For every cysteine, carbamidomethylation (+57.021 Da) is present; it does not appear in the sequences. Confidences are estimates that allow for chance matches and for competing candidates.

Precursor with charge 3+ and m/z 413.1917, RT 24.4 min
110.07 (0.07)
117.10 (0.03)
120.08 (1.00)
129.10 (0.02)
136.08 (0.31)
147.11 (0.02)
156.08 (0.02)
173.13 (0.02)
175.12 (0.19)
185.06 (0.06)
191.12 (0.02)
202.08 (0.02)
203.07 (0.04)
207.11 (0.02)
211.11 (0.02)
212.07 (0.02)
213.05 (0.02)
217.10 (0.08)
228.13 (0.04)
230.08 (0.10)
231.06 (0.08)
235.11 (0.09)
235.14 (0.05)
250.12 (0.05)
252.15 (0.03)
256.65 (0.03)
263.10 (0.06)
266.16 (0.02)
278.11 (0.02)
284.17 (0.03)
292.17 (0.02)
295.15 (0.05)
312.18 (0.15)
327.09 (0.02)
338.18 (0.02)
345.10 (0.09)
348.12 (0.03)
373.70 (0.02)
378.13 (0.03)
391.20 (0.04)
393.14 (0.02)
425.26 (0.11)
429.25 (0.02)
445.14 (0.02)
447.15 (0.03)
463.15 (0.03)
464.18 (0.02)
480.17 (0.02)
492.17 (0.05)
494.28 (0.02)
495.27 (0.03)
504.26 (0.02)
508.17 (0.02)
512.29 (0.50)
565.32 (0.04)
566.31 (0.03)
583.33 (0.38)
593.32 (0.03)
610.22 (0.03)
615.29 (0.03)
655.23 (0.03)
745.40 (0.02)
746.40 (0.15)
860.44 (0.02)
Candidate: FDDNYASLHR
Certainty: firm, 99%
Mods: none
Formula: C54H76N16O18
Precursor error: +0.7 ppm
Neutral mass: 1236.553 Da
Peak annotations: y1 +R = 175.12, y2 +H = 312.18, y3 +L = 425.26, y4 +S = 512.29, y4++ = 256.65, y5 +A = 583.33, y5++ = 292.17, y6 +Y = 746.40, y6++ = 373.70, y7 +N = 860.44, b2 +FD = 263.10, b3 +D = 378.13, b4 +N = 492.17, b5 +Y = 655.23, y2-NH3 = 295.15, y4-H2O = 494.28, y4-NH3 = 495.27, y5-H2O = 565.32, a2 = 235.11, a4 = 464.18, internal DN-CO = 202.08, internal DD-CO = 203.07, internal DN = 230.08, internal DD = 231.06, internal NY-CO = 250.12, internal NY = 278.11, internal SLH = 338.18, internal DDN = 345.10, internal DNY = 393.14, internal DDNY = 508.17, imm H = 110.07, imm F = 120.08, imm Y = 136.08

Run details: Experimental condition: run type: standard. Acquired with HCD fragmentation. The sample consists of synthetic peptides.